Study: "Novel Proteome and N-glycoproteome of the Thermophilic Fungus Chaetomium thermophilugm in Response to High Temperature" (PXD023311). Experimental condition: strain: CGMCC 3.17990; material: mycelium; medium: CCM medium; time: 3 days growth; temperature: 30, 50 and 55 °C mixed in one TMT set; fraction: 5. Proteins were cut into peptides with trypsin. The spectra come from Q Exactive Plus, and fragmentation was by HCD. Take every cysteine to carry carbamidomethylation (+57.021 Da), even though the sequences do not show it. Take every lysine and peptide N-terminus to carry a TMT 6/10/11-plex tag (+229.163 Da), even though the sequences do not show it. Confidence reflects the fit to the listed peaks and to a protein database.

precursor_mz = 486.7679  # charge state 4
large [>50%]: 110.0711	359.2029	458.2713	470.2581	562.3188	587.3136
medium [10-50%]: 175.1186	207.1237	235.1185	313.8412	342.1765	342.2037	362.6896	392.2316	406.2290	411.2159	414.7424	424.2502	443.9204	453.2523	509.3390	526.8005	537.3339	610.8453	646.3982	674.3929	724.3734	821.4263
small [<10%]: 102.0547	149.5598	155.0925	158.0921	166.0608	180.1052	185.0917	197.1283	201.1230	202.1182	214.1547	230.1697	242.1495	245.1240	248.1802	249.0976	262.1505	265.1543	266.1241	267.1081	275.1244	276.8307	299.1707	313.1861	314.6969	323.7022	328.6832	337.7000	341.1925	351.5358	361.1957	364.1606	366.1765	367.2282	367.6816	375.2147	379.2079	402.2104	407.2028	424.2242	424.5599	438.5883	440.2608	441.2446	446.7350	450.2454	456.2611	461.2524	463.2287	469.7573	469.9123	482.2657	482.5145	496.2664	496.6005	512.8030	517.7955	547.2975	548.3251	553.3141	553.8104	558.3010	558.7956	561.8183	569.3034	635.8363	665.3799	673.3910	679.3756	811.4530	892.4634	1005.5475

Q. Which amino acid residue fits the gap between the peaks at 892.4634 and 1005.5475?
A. The gap is 113.0841, which matches leucine or isoleucine (L/I), residue mass 113.0841.

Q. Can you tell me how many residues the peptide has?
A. Length: 15 residues.

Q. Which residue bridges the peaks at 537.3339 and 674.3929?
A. Subtraction gives 137.0590, which matches the residue mass of histidine (H) (137.0589).

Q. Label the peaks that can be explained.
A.
mz,ion
175.12,y1 +R
262.15,y2 +S
359.20,y3 +P
180.11,y3++
458.27,y4 +V
587.31,y5 +E
724.37,y6 +H
362.69,y6++
821.43,y7 +P
411.22,y7++
892.46,y8 +A
446.74,y8++
1005.55,y9 +L
635.84,y11++ +HQ
424.22,y11+++
469.91,y12+++ +H
367.23,b1 +H
424.25,b2 +G
537.33,b3 +L
674.39,b4 +H
337.70,b4++
811.45,b5 +H
406.23,b5++
470.26,b6++ +Q
313.84,b6+++
526.80,b7++ +L
351.54,b7+++
562.32,b8++ +A
375.21,b8+++
610.85,b9++ +P
679.38,b10++ +H
453.25,b10+++
496.27,b11+++ +E
158.09,y1-NH3
245.12,y2-NH3
341.19,y3-H2O
342.18,y3-NH3
440.26,y4-H2O
441.24,y4-NH3
569.30,y5-H2O
402.21,y7-H2O++
558.30,y10-H2O++
558.80,y10-NH3++
461.25,b6-H2O++
517.80,b7-H2O++
553.31,b8-H2O++
553.81,b8-NH3++
509.34,a3
646.40,a4
482.27,parent-H2O++++
482.51,parent-NH3++++
185.09,internal-PS
197.13,internal-VP
207.12,internal-PH-CO
214.15,internal-QL-CO
235.12,internal-PH
242.15,internal-QL
249.10,internal-HE-H2O
266.12,internal-HQ
267.11,internal-HE
275.12,internal-HH
313.19,internal-QLA
364.16,internal-PHE
366.18,internal-HEV
379.21,internal-HQL
450.25,internal-HQLA
463.23,internal-PHEV
102.05,imm E
110.07,imm H
230.17,intact tag
424.56,y11+++ 13C
496.60,b11+++ 13C

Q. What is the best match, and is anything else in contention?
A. HGLHHQLAPHEVPSR, probability 99%

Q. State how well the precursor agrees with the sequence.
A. Against the calculated m/z of 486.7683, the error is -0.8 ppm.

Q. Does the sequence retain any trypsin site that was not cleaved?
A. No missed sites.

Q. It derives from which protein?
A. S-methyl-5'-thioadenosine phosphorylase (CTHT_0044080, G0S904, Chaetomium thermophilum), residues 64 to 78.